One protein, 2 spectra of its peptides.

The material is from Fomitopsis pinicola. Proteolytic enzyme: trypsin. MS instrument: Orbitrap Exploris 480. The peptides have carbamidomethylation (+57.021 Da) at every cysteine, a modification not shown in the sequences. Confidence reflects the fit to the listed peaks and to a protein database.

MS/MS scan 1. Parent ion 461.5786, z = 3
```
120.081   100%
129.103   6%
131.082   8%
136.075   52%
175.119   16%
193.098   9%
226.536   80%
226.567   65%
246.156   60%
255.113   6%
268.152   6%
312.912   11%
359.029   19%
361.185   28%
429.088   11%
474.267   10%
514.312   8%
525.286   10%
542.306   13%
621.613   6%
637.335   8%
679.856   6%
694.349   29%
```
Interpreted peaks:
- immonium F, 120.081
- immonium Y, 136.075
- y1, 175.119
- y2, 246.156
- y3, 361.185
- y4, 474.267
- a4, 514.312
- b4-NH3, 525.286
- b4, 542.306
- y5, 637.335
- y6, 694.349
Sequences that fit:
* KWNLFGYIDAR, firm, 99%

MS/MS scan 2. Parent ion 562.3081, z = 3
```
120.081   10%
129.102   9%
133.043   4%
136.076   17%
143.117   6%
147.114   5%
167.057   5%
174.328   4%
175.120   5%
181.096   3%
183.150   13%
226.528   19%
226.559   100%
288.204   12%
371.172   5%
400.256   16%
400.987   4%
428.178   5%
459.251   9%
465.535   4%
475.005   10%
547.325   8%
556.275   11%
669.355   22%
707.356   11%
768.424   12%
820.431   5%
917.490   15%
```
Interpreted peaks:
- immonium F, 120.081
- y1-H2O, 129.102
- immonium C(cam), 133.043
- y1, 147.114
- int PLC, 371.172
- y4, 400.256
- int PNSE, 428.178
- y8(2+), 459.251
- y5, 547.325
- b5, 556.275
- b6, 669.355
- y6, 707.356
- b7, 768.424
- y7, 820.431
- y8, 917.490
Sequences that fit:
* KPNSEIVPLCFPGVK, firm, 99%

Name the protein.
NAD-binding protein (FOMPIDRAFT_50484, S8F9A1, Fomitopsis schrenkii).

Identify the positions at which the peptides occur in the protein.
KWNLFGYIDAR (225-235), KPNSEIVPLCFPGVK (266-280).

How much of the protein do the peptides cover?
In residues: 26 of 310, or 8%.